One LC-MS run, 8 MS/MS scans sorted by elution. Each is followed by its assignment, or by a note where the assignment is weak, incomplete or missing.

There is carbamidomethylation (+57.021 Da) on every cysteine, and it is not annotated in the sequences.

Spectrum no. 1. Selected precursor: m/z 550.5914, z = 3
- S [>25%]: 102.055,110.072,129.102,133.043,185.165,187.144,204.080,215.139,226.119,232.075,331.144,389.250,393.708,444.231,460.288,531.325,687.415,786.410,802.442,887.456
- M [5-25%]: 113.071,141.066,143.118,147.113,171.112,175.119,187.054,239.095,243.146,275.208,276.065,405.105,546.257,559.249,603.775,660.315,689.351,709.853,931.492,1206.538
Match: CAVLDCEDGVAANKK - very high
Mass error: -1.5 ppm | Protein: Citramalyl-CoA lyase, mitochondrial (CLYBL, Q8N0X4) | Organism: Homo sapiens
Labelled peaks: 147.113: y1, 275.208: y2, 389.250: y3, 460.288: y4, 531.325: y5, 687.415: y7, 802.442: y8, 931.492: y9, 546.257: y10++, 1206.538: y11, 603.775: y11++, 660.315: y12++, 709.853: y13++, 232.075: b2, 331.144: b3, 444.231: b4, 559.249: b5, 129.102: y1-H2O, 133.043: a1, 204.080: a2, 143.118: internal AV-CO, 171.112: internal AV, 243.146: internal NK, 276.065: internal DC, 405.105: internal DCE, 102.055: E immonium

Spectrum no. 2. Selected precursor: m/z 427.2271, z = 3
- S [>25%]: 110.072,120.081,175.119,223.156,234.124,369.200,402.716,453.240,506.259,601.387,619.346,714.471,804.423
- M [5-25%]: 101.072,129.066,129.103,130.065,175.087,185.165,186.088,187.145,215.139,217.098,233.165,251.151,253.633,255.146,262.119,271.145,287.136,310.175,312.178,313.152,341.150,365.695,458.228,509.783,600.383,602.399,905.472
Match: NFLTGQLHGHR - very high
Mass error: +1.0 ppm | Protein: Nucleoside diphosphate phosphatase ENTPD5 (ENTPD5, O75356) | Organism: Homo sapiens
Labelled peaks: 175.119: y1, 312.178: y2, 369.200: y3, 506.259: y4, 253.633: y4++, 619.346: y5, 310.175: y5++, 804.423: y7, 402.716: y7++, 905.472: y8, 453.240: y8++, 509.783: y9++, 262.119: b2, 365.695: y6-NH3++, 234.124: a2, 186.088: internal GQ, 187.145: internal LT-CO, 215.139: internal LT, 223.156: internal LH-CO, 251.151: internal LH, 287.136: internal TGQ, 101.072: Q immonium, 110.072: H immonium, 120.081: F immonium

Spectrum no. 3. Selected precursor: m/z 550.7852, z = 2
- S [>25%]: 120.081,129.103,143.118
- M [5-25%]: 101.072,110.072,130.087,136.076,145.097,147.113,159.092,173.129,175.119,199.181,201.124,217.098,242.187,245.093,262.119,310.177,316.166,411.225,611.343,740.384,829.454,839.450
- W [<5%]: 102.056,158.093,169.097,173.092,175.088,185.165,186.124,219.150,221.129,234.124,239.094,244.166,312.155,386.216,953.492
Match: FNVETVTYK - very high
Mass error: +0.8 ppm
Labelled peaks: 147.113: y1, 310.177: y2, 411.225: y3, 611.343: y5, 740.384: y6, 839.450: y7, 953.492: y8, 262.119: b2, 129.103: y1-H2O, 130.087: y1-NH3, 245.093: b2-NH3, 234.124: a2, 173.129: internal TV-CO, 201.124: internal TV, 102.056: E immonium, 120.081: F immonium, 136.076: Y immonium

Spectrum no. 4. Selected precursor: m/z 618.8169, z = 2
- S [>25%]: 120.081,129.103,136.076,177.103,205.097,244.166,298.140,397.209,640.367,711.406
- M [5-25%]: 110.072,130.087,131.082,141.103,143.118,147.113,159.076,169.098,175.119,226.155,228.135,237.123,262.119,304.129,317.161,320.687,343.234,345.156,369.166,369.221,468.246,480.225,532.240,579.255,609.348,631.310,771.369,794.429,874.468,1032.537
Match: GFGTYAPAEVPK - very high
Mass error: +0.5 ppm
Labelled peaks: 147.113: y1, 244.166: y2, 343.234: y3, 640.367: y6, 320.687: y6++, 711.406: y7, 874.468: y8, 1032.537: y10, 205.097: b2, 262.119: b3, 129.103: y1-H2O, 130.087: y1-NH3, 226.155: y2-H2O, 345.156: b4-H2O, 579.255: b6-H2O, 177.103: a2, 131.082: internal GT-CO, 141.103: internal AP-CO, 159.076: internal GT, 169.098: internal AP, 298.140: internal PAE, 397.209: internal PAEV, 120.081: F immonium, 136.076: Y immonium

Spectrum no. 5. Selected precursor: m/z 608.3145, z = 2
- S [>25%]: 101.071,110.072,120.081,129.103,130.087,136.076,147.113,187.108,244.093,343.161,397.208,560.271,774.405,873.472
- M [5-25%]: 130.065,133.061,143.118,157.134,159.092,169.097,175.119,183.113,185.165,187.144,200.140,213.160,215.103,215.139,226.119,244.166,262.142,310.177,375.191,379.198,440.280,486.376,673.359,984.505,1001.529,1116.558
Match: VDQVTLYSYK - very high
Mass error: -3.2 ppm | Protein: Inter-alpha-trypsin inhibitor heavy chain H2 (ITIH2, P19823) | Organism: Homo sapiens
Labelled peaks: 147.113: y1, 310.177: y2, 397.208: y3, 560.271: y4, 673.359: y5, 774.405: y6, 873.472: y7, 1001.529: y8, 1116.558: y9, 215.103: b2, 343.161: b3, 129.103: y1-H2O, 130.087: y1-NH3, 379.198: y3-H2O, 984.505: y8-NH3, 187.108: a2, 187.144: internal TL-CO, 215.139: internal TL, 244.093: internal DQ, 101.071: Q immonium, 136.076: Y immonium

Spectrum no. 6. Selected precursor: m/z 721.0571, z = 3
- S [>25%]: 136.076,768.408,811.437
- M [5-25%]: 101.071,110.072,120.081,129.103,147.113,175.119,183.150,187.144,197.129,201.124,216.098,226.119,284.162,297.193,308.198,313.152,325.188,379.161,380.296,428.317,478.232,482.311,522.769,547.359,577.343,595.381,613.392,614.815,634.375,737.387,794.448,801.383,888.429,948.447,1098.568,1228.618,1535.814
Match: LTSPGAVPPLPSPSKEEEGLR - low
Labelled peaks: 175.119: y1, 522.769: y9++, 1228.618: y11, 614.815: y11++, 1535.814: y14, 768.408: y14++, 197.129: b2-H2O, 284.162: b3-H2O, 187.144: a2, 226.119: internal PGA, 308.198: internal PPL, 313.152: internal SPGA, 325.188: internal PGAV

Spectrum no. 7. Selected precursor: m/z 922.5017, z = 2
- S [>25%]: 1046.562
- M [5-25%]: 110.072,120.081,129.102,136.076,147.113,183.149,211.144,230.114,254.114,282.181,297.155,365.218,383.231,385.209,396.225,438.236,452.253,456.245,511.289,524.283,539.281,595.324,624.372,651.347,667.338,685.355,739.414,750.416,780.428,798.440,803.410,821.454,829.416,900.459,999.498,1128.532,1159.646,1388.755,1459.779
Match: SSPLATQIPQAVGAAYAAK - very high
Mass error: +2.6 ppm | Protein: 2-oxoisovalerate dehydrogenase subunit alpha, mitochondrial (BCKDHA, P12694) | Organism: Homo sapiens
Labelled peaks: 147.113: y1, 452.253: y4, 651.347: y7, 750.416: y8, 821.454: y9, 1046.562: y11, 1159.646: y12, 1388.755: y14, 1459.779: y15, 385.209: b4, 456.245: b5, 685.355: b7, 798.440: b8, 129.102: y1-H2O, 254.114: b3-H2O, 438.236: b5-H2O, 539.281: b6-H2O, 667.338: b7-H2O, 780.428: b8-H2O, 183.149: internal PL-CO, 211.144: internal PL, 230.114: internal TQ, 282.181: internal PLA, 297.155: internal PQA, 383.231: internal PLAT, 396.225: internal PQAV, 511.289: internal PLATQ, 524.283: internal PQAVGA, 624.372: internal PLATQI, 136.076: Y immonium

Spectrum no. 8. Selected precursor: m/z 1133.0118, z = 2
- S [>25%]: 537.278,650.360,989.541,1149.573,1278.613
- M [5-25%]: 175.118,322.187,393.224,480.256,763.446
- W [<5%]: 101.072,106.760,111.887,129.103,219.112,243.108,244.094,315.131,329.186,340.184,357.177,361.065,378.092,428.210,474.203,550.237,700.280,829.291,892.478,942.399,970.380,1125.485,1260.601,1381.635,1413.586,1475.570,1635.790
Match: [+43.0058]-N[+0.9840]QIANELCECPELLGSAFR - low / [+43.0058]-NQIAN[+0.9840]ELCECPELLGSAFR - very low / [+43.0058]-NQ[+0.9840]IANELCECPELLGSAFR - very low
Protein: Glutamate--cysteine ligase catalytic subunit (GCLC, P48506) | Organism: Homo sapiens
Labelled peaks, taking the likeliest candidate: 175.118: y1, 322.187: y2, 393.224: y3, 480.256: y4, 537.278: y5, 650.360: y6, 763.446: y7, 989.541: y9, 1149.573: y10, 1278.613: y11, 1260.601: y11-H2O, 219.112: internal AF, 244.094: internal NE, 315.131: internal ANE, 340.184: internal PEL, 357.177: internal NEL, 428.210: internal IANE, 101.072: Q immonium

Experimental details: Sampled organism(s): Homo sapiens. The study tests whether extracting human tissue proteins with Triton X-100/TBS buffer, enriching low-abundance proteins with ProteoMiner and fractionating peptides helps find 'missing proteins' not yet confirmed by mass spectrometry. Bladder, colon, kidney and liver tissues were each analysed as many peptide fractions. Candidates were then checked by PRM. Which fragmentation method? HCD.